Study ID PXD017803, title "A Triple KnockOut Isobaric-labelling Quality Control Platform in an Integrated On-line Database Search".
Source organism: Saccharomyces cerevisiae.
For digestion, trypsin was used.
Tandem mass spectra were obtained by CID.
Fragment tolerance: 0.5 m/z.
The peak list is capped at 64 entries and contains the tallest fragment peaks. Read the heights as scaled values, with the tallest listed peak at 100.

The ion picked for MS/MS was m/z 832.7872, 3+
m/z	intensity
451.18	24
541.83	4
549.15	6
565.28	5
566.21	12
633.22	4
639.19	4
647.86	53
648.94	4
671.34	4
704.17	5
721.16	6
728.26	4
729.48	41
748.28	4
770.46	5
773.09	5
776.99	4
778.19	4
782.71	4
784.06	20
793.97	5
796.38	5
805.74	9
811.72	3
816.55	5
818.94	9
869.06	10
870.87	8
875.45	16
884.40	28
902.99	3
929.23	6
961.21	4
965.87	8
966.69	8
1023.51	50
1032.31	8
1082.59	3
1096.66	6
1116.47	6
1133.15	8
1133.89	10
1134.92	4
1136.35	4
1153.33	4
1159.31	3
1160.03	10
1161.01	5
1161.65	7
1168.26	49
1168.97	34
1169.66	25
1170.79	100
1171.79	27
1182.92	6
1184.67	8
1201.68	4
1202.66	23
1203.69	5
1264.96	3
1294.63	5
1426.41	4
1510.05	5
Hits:
* (+304.21)-FLRPTYPDLC(+57.02)SIYDK(+304.21) (98%)
Formula: C101[13C]14H178N26[15N]2O31S
Theoretical neutral mass: 2495.3344 Da
Neutral mass: 2495.340 Da
Residues whose order the peaks leave open: F1-L2, R3-Y6, P7-D8, L9-I12
Identified fragments: 647.86 (b8 2+); 1023.51 (b14 2+ or y14 2+); 729.48 (y3); 884.40 (b12 2+); 451.18 (y1); 1202.66 (y7); 875.45 (b12-H2O 2+); 566.21 (y2); 818.94 (b11-H2O 2+); 1184.67 (y7-H2O); 965.87 (b13 2+); 1161.65 (b7-H2O); 1203.69 (y7 M+1); 1294.63 (b8); 565.28 (b2); 541.83 (b6 2+); 1082.59 (b6)